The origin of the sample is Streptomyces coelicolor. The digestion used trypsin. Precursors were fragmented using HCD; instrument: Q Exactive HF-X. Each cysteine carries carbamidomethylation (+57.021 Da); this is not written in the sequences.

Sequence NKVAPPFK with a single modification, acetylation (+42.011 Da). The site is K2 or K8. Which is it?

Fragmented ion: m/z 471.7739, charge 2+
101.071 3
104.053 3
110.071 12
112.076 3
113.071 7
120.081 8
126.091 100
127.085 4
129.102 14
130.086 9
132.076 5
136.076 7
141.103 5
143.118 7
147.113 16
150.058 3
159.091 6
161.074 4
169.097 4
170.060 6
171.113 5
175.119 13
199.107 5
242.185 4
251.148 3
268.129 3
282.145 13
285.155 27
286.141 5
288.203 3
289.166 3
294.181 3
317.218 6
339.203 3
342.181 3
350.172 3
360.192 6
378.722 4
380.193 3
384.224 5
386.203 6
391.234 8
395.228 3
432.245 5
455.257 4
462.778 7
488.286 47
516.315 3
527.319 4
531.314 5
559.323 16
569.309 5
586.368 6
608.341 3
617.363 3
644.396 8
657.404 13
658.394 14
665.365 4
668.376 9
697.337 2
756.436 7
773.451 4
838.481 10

With the modification at K2, the peptide reads NK[Acetyl]VAPPFK. Take b2 at 285.155, y4 at 488.286 and y5 at 559.323: this evidence fits K2 and not K8.

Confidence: 99%
Peak assignments:
mz,ion
120.081,immonium F
126.091,immonium K(ac)-NH3
129.102,y1-H2O
130.086,y1-NH3
143.118,immonium K(ac)
147.113,y1
268.129,b2-NH3
285.155,b2
294.181,y2
342.181,int. PPF
384.224,b3
391.234,y3
455.257,b4
488.286,y4
559.323,y5
658.394,y6